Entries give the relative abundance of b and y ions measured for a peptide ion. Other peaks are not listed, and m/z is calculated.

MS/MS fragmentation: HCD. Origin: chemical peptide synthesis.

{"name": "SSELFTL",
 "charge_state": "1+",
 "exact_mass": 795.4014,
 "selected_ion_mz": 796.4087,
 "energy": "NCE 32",
 "mz": [132.102,175.071,233.150,304.114,380.218,417.198,564.266,665.314],
 "intensity": [20,180,140,1000,60,480,90,30],
 "ion": ["y1","b2","y2","b3","y3","b4","b5","b6"]}

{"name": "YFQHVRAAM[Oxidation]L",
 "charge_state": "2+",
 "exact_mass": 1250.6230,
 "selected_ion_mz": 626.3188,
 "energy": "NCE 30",
 "mz": [279.137,311.139,407.224,439.198,471.253,487.254,544.787,560.771,577.313,676.381,813.440,941.499,973.500],
 "intensity": [140,310,250,180,190,570,330,510,460,420,1000,480,250],
 "ion": ["y2","b2","y7²⁺","b3","y8²⁺","b8²⁺","y9²⁺","b9²⁺","y5","y6","y7","y8","b8"]}

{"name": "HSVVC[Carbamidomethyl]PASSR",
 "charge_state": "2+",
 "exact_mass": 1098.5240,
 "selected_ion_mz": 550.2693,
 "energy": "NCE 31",
 "mz": [175.119,225.098,262.151,324.167,339.155,349.183,388.690,420.220,423.235,517.273,583.266,677.304,751.356,776.372,875.440,962.472],
 "intensity": [60,850,20,230,20,20,10,20,140,340,80,440,20,600,790,1000],
 "ion": ["y1","b2","y2","b3","y6²⁺","y3","y7²⁺","y4","b4","y5","b5","y6","b7","y7","y8","y9"]}

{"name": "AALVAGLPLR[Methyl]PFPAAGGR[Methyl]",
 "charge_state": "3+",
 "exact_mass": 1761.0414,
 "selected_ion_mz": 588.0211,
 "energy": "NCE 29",
 "mz": [143.081,256.166,355.234,426.271,483.293,542.305,583.843,640.385,668.896,704.415,753.949,786.426,810.491],
 "intensity": [40,240,70,30,20,10,290,60,630,1000,440,40,50],
 "ion": ["b2","b3","b4","b5","b6","y6","y11²⁺","y12²⁺","y13²⁺","y14²⁺","y15²⁺","y8","y16²⁺"]}

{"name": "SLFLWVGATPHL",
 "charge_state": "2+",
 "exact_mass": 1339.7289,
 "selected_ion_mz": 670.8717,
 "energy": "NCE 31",
 "mz": [132.102,201.123,269.161,348.192,366.214,461.276,467.261,538.298,595.320,647.355,694.388,746.424,880.468,993.552,1140.620],
 "intensity": [20,410,260,790,1000,160,110,40,710,100,550,40,620,220,100],
 "ion": ["y1","b2","y2","b3","y3","b4","y4","y5","y6","b5","y7","b6","y8","y9","y10"]}

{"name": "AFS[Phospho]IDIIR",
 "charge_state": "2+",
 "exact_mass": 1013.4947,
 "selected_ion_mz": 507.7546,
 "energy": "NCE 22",
 "mz": [175.119,219.113,288.203,386.111,401.287,472.236,516.314,629.398,796.396],
 "intensity": [170,460,160,200,150,320,580,210,1000],
 "ion": ["y1","b2","y2","b3","y3","y7²⁺","y4","y5","y6"]}

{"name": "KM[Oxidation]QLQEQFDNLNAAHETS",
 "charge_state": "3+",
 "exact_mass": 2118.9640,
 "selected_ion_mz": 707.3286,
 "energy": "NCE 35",
 "mz": [106.050,276.138,323.173,387.694,404.196,473.199,517.280,544.236,615.273,645.339,729.316,774.381,842.400,902.440,956.443,1071.470,1218.539],
 "intensity": [182,273,325,169,364,1000,584,325,299,623,584,429,156,377,130,143,117],
 "ion": ["y1","b2","b5²⁺","b6²⁺","b3","y4","b4","y5","y6","b5","y7","b6","y8","b7","y9","y10","y11"]}

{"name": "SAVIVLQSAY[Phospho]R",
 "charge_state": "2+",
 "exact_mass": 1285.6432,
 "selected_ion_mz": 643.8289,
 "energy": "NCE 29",
 "mz": [159.076,175.119,258.145,371.229,409.184,418.149,470.297,489.186,515.260,576.218,583.381,704.276,817.360,916.429,1029.513,1128.581],
 "intensity": [140,50,730,490,40,80,280,120,30,480,60,150,1000,980,430,50],
 "ion": ["b2","y1","b3","b4","y6²⁺","y2","b5","y3","y8²⁺","y4","b6","y5","y6","y7","y8","y9"]}

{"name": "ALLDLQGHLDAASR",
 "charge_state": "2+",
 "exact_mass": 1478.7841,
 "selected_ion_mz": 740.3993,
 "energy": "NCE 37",
 "mz": [175.119,185.128,262.151,298.213,333.188,385.201,404.225,413.239,413.712,477.741,519.252,526.324,534.283,591.797,632.336,648.339,769.395,826.417,848.462,954.475,1067.559,1076.573,1182.586,1295.670],
 "intensity": [320,860,80,120,110,130,940,330,60,50,330,30,40,80,380,60,320,1000,30,350,260,40,310,130],
 "ion": ["y1","b2","y2","b3","y3","y7²⁺","y4","b4","y8²⁺","y9²⁺","y5","b5","y10²⁺","y11²⁺","y6","y12²⁺","y7","y8","b8","y9","y10","b10","y11","y12"]}

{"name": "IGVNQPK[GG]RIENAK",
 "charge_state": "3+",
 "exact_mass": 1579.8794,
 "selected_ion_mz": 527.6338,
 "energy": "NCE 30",
 "mz": [147.113,171.113,218.150,270.181,332.193,384.224,461.235,512.283,535.309,599.339,656.360,705.894,717.894,734.405,1069.611],
 "intensity": [20,70,20,20,30,10,10,10,230,70,380,200,10,1000,60],
 "ion": ["y1","b2","y2","b3","y3","b4","y4","b5","y8²⁺","y9²⁺","y10²⁺","y11²⁺","b12²⁺","y12²⁺","y8"]}

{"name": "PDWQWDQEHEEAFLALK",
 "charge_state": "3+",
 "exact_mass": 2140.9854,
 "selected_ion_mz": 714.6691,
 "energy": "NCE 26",
 "mz": [147.113,213.087,260.197,331.234,399.166,444.318,527.225,529.287,611.749,657.838,676.271,791.466,808.391,828.331,849.845,872.420,906.387,920.509,941.905,965.460,1022.974,1057.568],
 "intensity": [314,714,186,86,229,43,257,200,57,71,71,86,1000,71,157,314,200,86,86,957,829,57],
 "ion": ["y1","b2","y2","y3","b3","y4","b4","y9²⁺","b9²⁺","y11²⁺","b10²⁺","y7","y13²⁺","b6","b13²⁺","y14²⁺","b14²⁺","y8","b15²⁺","y15²⁺","y16²⁺","y9"]}

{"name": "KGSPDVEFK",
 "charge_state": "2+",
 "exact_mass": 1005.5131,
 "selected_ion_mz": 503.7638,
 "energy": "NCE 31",
 "mz": [147.113,186.124,273.156,294.181,367.690,411.206,423.224,485.235,522.292,584.304,637.319,713.346,734.372,821.404,860.415,878.425],
 "intensity": [300,120,100,730,50,30,110,160,240,90,40,430,430,250,210,1000],
 "ion": ["y1","b2","b3","y2","y6²⁺","y7²⁺","y3","b5","y4","b6","y5","b7","y6","y7","b8","y8"]}